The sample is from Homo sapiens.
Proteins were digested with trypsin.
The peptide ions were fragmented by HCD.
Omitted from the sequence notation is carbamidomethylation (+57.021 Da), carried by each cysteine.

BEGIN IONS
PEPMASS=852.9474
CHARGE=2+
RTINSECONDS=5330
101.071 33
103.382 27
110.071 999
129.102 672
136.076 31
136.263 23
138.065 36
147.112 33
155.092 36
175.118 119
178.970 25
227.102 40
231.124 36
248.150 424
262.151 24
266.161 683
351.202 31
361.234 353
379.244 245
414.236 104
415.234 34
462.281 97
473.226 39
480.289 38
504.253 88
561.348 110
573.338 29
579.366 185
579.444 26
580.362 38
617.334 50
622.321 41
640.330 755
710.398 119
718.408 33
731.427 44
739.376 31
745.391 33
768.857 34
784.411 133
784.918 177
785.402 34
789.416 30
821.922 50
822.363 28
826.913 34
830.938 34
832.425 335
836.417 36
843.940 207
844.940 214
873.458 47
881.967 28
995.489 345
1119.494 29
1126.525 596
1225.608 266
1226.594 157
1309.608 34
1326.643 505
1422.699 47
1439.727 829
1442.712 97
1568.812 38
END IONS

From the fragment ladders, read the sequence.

The uncharged mass of the precursor at m/z 852.9474 (2+) is 1703.880 Da.

Reading from the C-terminal end, the y series starts at water plus a proton (19.018):
y1 175.118: +156.100 = R
y2 262.151: +87.033 = S
y? 504.253: +242.102 = tentatively N + Q, order unknown
y? 617.334: +113.081 = L/I
y? 745.391: +128.057 = Q
y? 832.425: +87.034 = S
y? 995.489: +163.064 = Y
y? 1126.525: +131.036 = M
y? 1225.608: +99.083 = V
y? 1326.643: +101.035 = T
y? 1439.727: +113.084 = L/I
From the end of the y ladder to the whole peptide (MH+): 265.16 = tentatively H + K, order unknown

b ladder, read from the N-terminal end, beginning with a proton (1.007):
b2 266.161: +265.154 = tentatively H + K, order unknown
b3 379.244: +113.083 = L/I
b4 480.289: +101.045 = T
b5 579.366: +99.077 = V
b6 710.398: +131.032 = M
b7 873.458: +163.060 = Y

From these steps alone: [gap 265.154]LTVMYSQL[gap 242.102]SR. I and L are not distinguished.

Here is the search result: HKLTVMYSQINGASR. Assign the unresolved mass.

Gap 265.154 -> HK (265.154)
Gap 242.102 -> NGA (242.102)
The peptide's calculated mass is 1703.878 Da.

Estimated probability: 99%
Labelled peaks: y1 175.118 | y2 262.151 | y5 504.253 | y6 617.334 | y7 745.391 | y8 832.425 | y9 995.489 | y10 1126.525 | y11 1225.608 | y12 1326.643 | y13 1439.727 | y14 2+ 784.411 | b2 266.161 | b3 379.244 | b4 480.289 | b5 579.366 | b6 710.398 | b7 873.458 | y12-NH3 1309.608 | y13-NH3 1422.699 | b2-H2O 248.150 | b3-H2O 361.234 | b4-H2O 462.281 | b5-H2O 561.348 | p-H2O 2+ 843.940 | imm(Q) 101.071 | imm(H) 110.071 | imm(Y) 136.076 | y14 2+ M+1 784.918